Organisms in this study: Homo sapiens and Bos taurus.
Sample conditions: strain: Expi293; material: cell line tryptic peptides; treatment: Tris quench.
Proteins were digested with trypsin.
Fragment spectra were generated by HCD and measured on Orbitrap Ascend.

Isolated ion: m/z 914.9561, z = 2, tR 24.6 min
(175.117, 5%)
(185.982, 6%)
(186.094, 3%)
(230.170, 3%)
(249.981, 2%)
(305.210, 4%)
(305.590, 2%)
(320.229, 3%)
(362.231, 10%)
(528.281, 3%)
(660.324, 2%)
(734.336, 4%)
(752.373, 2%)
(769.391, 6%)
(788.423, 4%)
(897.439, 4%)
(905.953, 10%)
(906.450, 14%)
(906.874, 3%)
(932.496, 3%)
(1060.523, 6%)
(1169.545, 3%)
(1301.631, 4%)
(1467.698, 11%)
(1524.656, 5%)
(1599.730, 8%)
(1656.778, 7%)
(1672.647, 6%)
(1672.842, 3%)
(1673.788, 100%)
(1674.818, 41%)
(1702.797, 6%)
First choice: (tmtpro)-GPGGSQGSQGPSPQGAR
Confidence in the match: fairly high, 90%
Could also be: none in contention
Modified residues: a TMTpro tag on the N-terminus; Molecular formula: C68[13C]7H122N24[15N]2O27; Calculated mass: 1827.9148 Da; Cleavages seen: 7 of 16; Observed mass: 1827.898 Da
Assigned peaks:
175.117  y1
305.210  intact tag
362.231  b1
528.281  y5
734.336  y16 2+
752.373  y8-NH3
769.391  y8
788.423  b6
897.439  y9
905.953  prec-H2O 2+
906.450  prec-NH3 2+
1060.523  b9
1169.545  y12
1301.631  b12
1467.698  y16